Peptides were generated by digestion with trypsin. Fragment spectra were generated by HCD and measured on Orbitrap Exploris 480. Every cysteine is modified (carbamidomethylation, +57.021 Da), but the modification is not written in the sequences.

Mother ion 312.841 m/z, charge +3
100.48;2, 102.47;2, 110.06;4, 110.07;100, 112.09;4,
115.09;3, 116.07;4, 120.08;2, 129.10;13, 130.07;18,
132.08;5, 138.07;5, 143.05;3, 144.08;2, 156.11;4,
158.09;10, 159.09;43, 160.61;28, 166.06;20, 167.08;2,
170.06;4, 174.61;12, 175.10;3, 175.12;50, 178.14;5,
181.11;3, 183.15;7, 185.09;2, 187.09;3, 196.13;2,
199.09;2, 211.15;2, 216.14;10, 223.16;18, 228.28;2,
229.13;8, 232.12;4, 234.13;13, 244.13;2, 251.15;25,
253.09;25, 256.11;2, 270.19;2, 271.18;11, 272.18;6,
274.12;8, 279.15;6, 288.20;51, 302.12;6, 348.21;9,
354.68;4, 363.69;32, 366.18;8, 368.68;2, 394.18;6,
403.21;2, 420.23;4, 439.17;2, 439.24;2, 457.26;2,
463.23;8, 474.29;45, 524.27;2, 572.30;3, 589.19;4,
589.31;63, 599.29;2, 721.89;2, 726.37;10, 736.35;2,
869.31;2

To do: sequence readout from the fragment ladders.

Neutral mass 935.501 Da (precursor m/z 312.841, 3+).

y ladder (C-terminus first), start = water + proton (19.018):
y1 175.12: +156.10 = R
y2 288.20: +113.08 = L/I
y3 474.29: +186.09 = W
y4 589.31: +115.02 = D
y5 726.37: +137.06 = H
Step from the last y ion to MH+: 210.14 = maybe L/I + P; order not shown

b ladder, starting at 1.007 for a proton, read from the N-terminus:
b2 211.15: +210.14 = maybe L/I + P; order not shown
b3 348.21: +137.06 = H
b4 463.23: +115.02 = D
MH+ minus water minus the last b ion: 455.27 = a stretch of undetermined residues

From these steps alone: [210.14]HDWLR. Leu and Ile weigh the same, so both are written L.

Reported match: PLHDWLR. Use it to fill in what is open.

210.14: PL, 210.137 by calculation
The peptide's calculated mass is 935.498 Da.

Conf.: 99%
Marked peaks: immonium H (110.07); immonium R-NH3 (112.09); y(1)-NH3 (158.09); immonium W (159.09); b(3)^2 (174.61); y(1) (175.12); a(2) (183.15); b(2) (211.15); int LH-CO (223.16); y(3)-NH3^2 (229.13); b(4)^2 (232.12); int LH (251.15); int HD (253.09); y(2)-H2O (270.19); y(2)-NH3 (271.18); int DW-CO (274.12); y(2) (288.20); int DW (302.12); b(3) (348.21); y(5)-H2O^2 (354.68); y(5)^2 (363.69); int LHD (366.18); y(6)^2 (420.23); int HDW (439.17); y(3)-NH3 (457.26); b(4) (463.23); y(3) (474.29); y(4) (589.31); y(5) (726.37)